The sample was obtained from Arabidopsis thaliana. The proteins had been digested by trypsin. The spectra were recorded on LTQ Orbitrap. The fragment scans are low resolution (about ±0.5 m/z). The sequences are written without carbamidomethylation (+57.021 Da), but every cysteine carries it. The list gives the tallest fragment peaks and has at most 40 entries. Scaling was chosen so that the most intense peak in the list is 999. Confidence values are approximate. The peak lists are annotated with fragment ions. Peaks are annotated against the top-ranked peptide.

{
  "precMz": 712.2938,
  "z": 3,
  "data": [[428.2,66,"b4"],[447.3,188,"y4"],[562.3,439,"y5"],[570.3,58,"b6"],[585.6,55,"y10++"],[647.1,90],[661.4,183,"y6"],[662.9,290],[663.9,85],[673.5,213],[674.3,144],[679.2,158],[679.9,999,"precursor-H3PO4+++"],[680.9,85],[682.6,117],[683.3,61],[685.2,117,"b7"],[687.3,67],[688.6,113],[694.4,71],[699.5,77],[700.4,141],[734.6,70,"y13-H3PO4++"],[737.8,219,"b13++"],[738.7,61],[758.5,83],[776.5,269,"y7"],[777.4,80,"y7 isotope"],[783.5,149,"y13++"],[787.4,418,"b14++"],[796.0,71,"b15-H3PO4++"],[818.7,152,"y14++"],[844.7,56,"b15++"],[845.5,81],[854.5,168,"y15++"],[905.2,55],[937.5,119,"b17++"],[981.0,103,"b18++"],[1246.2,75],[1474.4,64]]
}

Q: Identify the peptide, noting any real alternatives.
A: AQEVAADS[Phospho]LS[Phospho]NLDVDGQSR
Match confidence: 0.99

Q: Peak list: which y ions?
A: y4, y5, y6, y7, y10, y13, y14 and y15.

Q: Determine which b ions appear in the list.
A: b4, b6, b7, b13, b14, b15, b17 and b18.

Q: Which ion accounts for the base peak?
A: m/z 679.9, ion precursor-H3PO4+++, the whole peptide after loss of phosphoric acid.